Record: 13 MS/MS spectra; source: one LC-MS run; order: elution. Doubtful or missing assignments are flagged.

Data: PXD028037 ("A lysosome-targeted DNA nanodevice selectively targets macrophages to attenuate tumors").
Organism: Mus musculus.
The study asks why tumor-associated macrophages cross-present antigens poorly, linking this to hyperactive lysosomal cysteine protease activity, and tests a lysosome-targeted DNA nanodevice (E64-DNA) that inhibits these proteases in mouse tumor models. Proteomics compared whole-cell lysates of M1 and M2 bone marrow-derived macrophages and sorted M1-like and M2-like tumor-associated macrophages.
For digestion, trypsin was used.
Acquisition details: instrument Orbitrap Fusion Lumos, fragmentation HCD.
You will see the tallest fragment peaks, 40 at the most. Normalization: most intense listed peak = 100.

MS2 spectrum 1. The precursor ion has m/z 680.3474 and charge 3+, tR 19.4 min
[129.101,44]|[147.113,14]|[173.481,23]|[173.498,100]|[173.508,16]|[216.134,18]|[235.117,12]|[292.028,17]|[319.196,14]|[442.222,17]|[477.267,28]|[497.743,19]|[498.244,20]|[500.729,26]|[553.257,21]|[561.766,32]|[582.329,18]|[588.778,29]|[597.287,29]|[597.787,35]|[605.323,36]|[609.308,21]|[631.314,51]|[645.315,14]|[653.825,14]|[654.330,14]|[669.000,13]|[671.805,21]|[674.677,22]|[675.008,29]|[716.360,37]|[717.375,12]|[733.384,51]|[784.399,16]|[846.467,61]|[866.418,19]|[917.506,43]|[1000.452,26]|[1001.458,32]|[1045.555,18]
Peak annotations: 147.113 y1; 319.196 y3; 477.267 y5; 605.323 y6; 733.384 y7; 846.467 y8; 917.506 y9; 1045.555 y10; 784.399 y14++; 216.134 b2; 609.308 b5; 866.418 b7; 497.743 b8++; 561.766 b9++; 597.287 b10++; 653.825 b11++; 129.101 y1-H2O; 716.360 y7-NH3; 553.257 b9-NH3++; 588.778 b10-NH3++; 645.315 b11-NH3++; 674.677 p-NH3+++; 498.244 b8++ iso1; 597.787 b10++ iso1; 654.330 b11++ iso1; 675.008 p-NH3+++ iso1
Likeliest peptide: SKQQHQEQQALQQSATAK
Estimated probability: 99%
PTMs: none | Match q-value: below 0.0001 | Neutral mass: 2038.020 Da

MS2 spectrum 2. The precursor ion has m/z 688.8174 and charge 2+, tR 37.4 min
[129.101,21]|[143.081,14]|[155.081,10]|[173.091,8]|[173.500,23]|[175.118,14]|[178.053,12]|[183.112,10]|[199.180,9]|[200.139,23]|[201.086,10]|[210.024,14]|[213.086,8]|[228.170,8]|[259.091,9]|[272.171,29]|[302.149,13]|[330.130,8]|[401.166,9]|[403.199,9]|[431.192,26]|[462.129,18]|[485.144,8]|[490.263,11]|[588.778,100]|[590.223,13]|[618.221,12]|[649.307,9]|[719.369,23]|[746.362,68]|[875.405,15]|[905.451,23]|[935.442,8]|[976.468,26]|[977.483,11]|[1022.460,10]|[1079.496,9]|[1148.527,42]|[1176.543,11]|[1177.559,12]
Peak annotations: 175.118 y1; 649.307 y5; 746.362 y6; 875.405 y7; 1022.460 y8; 1079.496 y9; 1176.543 y10; 588.778 y10++; 201.086 b2; 173.091 a2; 302.149 int PGF; 431.192 int EPGF
Likeliest peptide: AEPGFEPADC(+57.02)KR
Estimated probability: 99%
PTMs: carbamidomethylation on C10 | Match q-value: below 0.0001 | Neutral mass: 1375.620 Da

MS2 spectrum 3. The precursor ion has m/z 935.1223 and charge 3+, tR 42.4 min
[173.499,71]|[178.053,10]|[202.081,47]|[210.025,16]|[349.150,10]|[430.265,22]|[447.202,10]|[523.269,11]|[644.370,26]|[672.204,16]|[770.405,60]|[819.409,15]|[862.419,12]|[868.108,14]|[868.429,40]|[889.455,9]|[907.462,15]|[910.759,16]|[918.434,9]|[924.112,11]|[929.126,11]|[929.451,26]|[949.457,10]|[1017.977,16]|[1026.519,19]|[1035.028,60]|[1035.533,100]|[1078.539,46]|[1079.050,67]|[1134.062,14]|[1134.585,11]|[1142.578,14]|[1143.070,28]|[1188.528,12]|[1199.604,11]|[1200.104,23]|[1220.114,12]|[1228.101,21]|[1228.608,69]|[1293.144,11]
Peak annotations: 430.265 y4; 770.405 y7; 907.462 y8; 1035.028 y19++; 1078.539 y20++; 1142.578 y21++; 1199.604 y22++; 1228.101 y23++; 202.081 b2; 349.150 b3; 889.455 y8-H2O; 1026.519 y9-H2O; 1134.062 y21-NH3++; 1293.144 y24-NH3++; 929.126 p-H2O+++; 929.451 p-NH3+++; 1035.533 y19++ iso1; 1079.050 y20++ iso1; 1143.070 y21++ iso1; 1200.104 y22++ iso1
Likeliest peptide: SNFGNQSPSTSRPQSAIHHPNEPSVK
Estimated probability: 90%
PTMs: none | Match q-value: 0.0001 | Neutral mass: 2802.345 Da

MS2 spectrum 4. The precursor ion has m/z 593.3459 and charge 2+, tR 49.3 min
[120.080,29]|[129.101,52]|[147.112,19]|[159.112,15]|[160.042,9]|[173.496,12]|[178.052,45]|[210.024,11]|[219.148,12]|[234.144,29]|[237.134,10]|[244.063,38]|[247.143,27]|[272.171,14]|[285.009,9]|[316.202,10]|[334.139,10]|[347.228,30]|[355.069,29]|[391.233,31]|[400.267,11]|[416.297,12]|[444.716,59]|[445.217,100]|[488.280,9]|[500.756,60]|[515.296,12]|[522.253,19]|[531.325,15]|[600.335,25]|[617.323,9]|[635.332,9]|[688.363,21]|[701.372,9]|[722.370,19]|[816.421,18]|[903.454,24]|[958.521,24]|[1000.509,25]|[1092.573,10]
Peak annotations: 147.112 y1; 600.335 y5; 958.521 y9; 129.101 y1-H2O
Likeliest peptide: KVSASIPEVQK
Estimated probability: 90%
PTMs: none | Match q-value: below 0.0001 | Neutral mass: 1184.677 Da

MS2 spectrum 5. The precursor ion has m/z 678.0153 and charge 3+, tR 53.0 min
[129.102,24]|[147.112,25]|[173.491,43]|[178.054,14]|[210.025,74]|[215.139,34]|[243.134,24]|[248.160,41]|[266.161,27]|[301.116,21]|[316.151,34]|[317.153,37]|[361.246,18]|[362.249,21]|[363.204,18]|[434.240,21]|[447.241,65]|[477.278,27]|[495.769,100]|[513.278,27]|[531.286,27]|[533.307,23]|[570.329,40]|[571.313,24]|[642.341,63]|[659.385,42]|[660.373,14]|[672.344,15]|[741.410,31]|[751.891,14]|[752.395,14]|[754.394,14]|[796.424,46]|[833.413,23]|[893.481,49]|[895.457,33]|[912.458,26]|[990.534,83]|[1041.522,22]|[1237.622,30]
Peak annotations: 147.112 y1; 754.394 y6; 912.458 y8; 513.278 y9++; 1237.622 y11; 751.891 y13++; 895.457 y15++; 243.134 b2; 129.102 y1-H2O; 266.161 y2-H2O; 215.139 a2; 672.344 p-NH3+++; 752.395 y13++ iso1
Likeliest peptide: IETWHKPDLGTQENVHK
Estimated probability: 90%
PTMs: none | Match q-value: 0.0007 | Neutral mass: 2031.024 Da

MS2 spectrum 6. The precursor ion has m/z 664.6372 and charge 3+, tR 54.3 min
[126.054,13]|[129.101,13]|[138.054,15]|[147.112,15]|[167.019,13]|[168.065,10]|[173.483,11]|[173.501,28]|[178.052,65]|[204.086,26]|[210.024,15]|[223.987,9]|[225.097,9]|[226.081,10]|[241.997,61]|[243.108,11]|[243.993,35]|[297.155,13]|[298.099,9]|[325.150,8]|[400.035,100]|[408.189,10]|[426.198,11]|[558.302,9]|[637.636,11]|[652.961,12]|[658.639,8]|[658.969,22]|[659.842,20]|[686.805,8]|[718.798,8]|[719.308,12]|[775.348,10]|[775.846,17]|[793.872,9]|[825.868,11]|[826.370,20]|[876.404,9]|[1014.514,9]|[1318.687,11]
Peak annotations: 147.112 y1; 408.189 y7++; 718.798 y12++; 775.348 y13++; 825.868 y14++; 243.108 b2; 129.101 y1-H2O; 686.805 y12-CH4SO++; 793.872 y14-CH4SO++; 225.097 b2-H2O; 226.081 b2-NH3; 325.150 b3-NH3; 426.198 b4-NH3; 658.639 p-H2O+++; 658.969 p-NH3+++; 775.846 y13++ iso1; 826.370 y14++ iso1
Likeliest peptide: QNVTIMDHHTASESFM(+15.99)K
Estimated probability: 45%
Close rivals: QNVTIM(+15.99)DHHTASESFMK [45%]
Too few site-determining ions to place the modification firmly.
Neutral mass: 1990.890 Da

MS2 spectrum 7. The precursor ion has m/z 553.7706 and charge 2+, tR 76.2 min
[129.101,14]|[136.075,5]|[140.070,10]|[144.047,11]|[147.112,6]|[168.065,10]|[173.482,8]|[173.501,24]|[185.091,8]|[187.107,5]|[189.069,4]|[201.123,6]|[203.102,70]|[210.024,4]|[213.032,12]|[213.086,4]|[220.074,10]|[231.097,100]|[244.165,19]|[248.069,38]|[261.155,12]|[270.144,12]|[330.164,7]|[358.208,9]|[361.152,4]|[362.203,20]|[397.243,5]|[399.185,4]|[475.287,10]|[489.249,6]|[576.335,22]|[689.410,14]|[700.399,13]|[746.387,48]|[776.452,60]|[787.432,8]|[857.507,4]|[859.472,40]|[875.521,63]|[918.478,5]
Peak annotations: 147.112 y1; 244.165 y2; 358.208 y3; 489.249 y4; 746.387 y7; 859.472 y8; 248.069 b2; 361.152 b3; 129.101 y1-H2O; 220.074 a2
Likeliest peptide: SC(+57.02)LGSIMNPK
Estimated probability: 99%
PTMs: carbamidomethylation on C2 | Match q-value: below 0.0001 | Neutral mass: 1105.527 Da
Likely also present: TEVSLTLTNK/2 at m/z 553.31, with 231.097 b2; 261.155 y2; 330.164 b3; 362.203 y3; 475.287 y4; 576.335 y5; 776.452 y7; 875.521 y8

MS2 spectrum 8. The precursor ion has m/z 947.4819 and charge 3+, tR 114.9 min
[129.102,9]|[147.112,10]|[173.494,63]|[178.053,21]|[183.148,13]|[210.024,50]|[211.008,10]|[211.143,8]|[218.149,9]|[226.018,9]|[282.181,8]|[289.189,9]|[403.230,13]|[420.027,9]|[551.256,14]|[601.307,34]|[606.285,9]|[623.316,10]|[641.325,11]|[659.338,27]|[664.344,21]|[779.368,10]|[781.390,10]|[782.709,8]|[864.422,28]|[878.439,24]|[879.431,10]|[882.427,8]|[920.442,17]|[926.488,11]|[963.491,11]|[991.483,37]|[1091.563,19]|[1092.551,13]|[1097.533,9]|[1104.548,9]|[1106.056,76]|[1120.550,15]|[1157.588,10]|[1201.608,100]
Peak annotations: 147.112 y1; 218.149 y2; 289.189 y3; 920.442 y9; 991.483 y10; 1104.548 y11; 1201.608 y12; 601.307 y12++; 1091.563 y22++; 659.338 b7; 926.488 b10; 129.102 y1-H2O; 641.325 b7-H2O; 282.181 int PIA
Likeliest peptide: GTTSAQLPGLAQENATVPIASSQEEAAAK
Estimated probability: 90%
PTMs: none | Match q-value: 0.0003 | Neutral mass: 2839.424 Da

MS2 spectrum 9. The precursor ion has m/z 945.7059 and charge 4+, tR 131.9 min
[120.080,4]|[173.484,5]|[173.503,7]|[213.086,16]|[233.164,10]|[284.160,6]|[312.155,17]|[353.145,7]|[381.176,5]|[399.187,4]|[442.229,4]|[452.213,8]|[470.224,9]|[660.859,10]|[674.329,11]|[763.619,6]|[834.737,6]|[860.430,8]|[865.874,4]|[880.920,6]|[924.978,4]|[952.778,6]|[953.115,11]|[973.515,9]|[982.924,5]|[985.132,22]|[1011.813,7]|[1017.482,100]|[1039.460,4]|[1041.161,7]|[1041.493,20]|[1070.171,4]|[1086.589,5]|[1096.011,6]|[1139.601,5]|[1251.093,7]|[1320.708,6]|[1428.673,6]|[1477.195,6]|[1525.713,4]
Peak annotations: 674.329 y5; 860.430 y7; 973.515 y8; 1086.589 y9; 1320.708 y11; 660.859 y11++; 924.978 y18++; 1251.093 y24++; 1428.673 y27++; 952.778 y27+++; 1477.195 y28++; 985.132 y28+++; 1525.713 y29++; 1017.482 y29+++; 1041.161 y30+++; 1070.171 y31+++; 233.164 a2; 213.086 int PD; 284.160 int SVP; 312.155 int PDV; 399.187 int PDVS; 470.224 int PDVSA; 120.080 imm(F); 953.115 y27+++ iso1; 1041.493 y30+++ iso1
Likeliest peptide: FLPDVSAPPPEEPHSDSEGAGSGAQPHLLSVPELC(+57.02)R
Estimated probability: 90%
PTMs: carbamidomethylation on C35 | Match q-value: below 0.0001 | Neutral mass: 3778.794 Da

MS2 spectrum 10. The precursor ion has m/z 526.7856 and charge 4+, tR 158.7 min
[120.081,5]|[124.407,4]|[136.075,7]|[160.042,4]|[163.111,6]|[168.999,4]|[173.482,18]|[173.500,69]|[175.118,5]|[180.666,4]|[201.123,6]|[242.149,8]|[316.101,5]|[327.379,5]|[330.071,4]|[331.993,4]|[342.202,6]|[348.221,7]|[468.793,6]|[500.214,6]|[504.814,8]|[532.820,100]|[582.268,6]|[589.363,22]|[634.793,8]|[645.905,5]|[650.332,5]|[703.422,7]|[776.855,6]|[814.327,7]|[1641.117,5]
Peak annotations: 175.118 y1; 348.221 y6++; 468.793 y8++; 532.820 y10++; 589.363 y11++; 645.905 y12++; 703.422 y13++; 814.327 b7; 242.149 int LQ; 342.202 int DLL; 120.081 imm(F); 136.075 imm(Y)
Likeliest peptide: EFSTAYDLLGALQPGRPLR
Estimated probability: 90%
PTMs: none | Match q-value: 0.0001 | Neutral mass: 2103.113 Da

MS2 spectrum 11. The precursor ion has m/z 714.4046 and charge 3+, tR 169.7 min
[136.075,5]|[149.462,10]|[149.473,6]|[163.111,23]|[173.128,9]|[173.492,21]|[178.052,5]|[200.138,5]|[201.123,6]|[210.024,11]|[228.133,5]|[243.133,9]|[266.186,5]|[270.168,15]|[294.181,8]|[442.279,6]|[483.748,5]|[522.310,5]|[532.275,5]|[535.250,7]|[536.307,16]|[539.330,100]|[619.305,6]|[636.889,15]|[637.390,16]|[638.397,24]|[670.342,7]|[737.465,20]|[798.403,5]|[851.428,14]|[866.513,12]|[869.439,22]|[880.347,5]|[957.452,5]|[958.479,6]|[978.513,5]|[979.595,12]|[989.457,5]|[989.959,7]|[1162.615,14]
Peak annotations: 442.279 y4; 539.330 y5; 270.168 y5++; 638.397 y6; 737.465 y7; 866.513 y8; 979.595 y9; 636.889 y12++; 670.342 b7; 798.403 b8; 869.439 b9; 1162.615 b12; 522.310 y5-NH3; 851.428 b9-H2O; 173.128 int SI-CO; 200.138 int VQ-CO; 201.123 int SI; 228.133 int VQ; 243.133 int LE; 294.181 int PPV; 536.307 int PPVLE; 637.390 int PVLEVV
Likeliest peptide: EGPSSIVQAPPVLEVVPPLGR
Estimated probability: 90%
PTMs: none | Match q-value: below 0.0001 | Neutral mass: 2140.192 Da

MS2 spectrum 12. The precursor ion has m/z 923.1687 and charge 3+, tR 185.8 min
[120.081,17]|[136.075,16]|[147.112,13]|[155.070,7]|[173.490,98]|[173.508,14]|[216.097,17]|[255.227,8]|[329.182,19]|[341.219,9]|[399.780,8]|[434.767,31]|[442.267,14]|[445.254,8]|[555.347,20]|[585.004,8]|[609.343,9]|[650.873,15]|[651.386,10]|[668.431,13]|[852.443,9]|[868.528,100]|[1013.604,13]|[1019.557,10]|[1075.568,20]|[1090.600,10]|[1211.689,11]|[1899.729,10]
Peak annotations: 147.112 y1; 868.528 y8; 434.767 y8++; 216.097 b2; 329.182 b3; 442.267 b4; 555.347 b5; 668.431 b6; 341.219 int NII
Likeliest peptide: TNIILLGDSIGDLTMADGVPGVQNILK
Estimated probability: 90%
PTMs: none | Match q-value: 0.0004 | Neutral mass: 2766.484 Da

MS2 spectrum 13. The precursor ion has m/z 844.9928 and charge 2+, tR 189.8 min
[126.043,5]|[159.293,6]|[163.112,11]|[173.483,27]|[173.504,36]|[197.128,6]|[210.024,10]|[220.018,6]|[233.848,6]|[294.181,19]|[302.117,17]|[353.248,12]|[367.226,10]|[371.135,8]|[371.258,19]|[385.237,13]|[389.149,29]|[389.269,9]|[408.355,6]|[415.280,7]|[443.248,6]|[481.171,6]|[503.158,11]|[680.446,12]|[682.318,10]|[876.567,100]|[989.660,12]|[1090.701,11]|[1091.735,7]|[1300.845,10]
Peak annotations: 680.446 y6; 876.567 y8; 989.660 y9; 1090.701 y10; 1300.845 y12; 302.117 b2; 389.149 b3; 371.135 b3-H2O; 682.318 b6-H2O; 197.128 int PV; 294.181 int PVP
Likeliest peptide: (+42.01)-MQSPLTIPVPVPVLR
Estimated probability: 90%
PTMs: acetylation on the N-terminus | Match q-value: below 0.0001 | Neutral mass: 1687.971 Da